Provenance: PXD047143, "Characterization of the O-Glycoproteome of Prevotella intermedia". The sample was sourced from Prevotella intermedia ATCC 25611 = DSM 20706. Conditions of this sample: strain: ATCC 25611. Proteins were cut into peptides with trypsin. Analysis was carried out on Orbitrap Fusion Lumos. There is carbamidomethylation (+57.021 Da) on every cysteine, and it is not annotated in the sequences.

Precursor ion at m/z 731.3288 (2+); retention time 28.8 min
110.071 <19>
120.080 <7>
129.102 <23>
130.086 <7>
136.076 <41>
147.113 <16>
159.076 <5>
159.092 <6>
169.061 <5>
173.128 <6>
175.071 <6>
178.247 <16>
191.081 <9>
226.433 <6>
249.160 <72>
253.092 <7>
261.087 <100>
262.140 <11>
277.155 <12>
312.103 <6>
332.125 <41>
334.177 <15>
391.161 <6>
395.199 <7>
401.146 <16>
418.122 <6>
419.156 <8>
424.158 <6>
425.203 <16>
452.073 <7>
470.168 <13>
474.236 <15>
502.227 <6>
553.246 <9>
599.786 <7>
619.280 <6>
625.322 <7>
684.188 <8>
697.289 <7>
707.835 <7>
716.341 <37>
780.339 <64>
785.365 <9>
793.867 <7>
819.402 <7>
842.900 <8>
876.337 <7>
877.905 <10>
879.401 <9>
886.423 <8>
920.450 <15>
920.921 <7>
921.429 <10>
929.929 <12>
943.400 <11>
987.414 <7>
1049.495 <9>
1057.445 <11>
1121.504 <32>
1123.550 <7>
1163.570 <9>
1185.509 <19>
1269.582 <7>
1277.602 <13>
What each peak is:
* 147.113 = y1
* 780.339 = y8
* 943.400 = y9
* 1057.445 = y10
* 1185.509 = y12
* 277.155 = b2
* 334.177 = b3
* 129.102 = y1-H2O
* 130.086 = y1-NH3
* 716.341 = y8-CH4SO
* 879.401 = y9-CH4SO
* 1121.504 = y12-CH4SO
* 502.227 = b5-NH3
* 249.160 = a2
* 136.076 = imm(Y)
Interpretation: YIGANYPMSM(ox)GGGK (55%); or YIGANYPM(ox)SMGGGK (35%)
The fragments leave the site open.
Observed mass: 1460.643 Da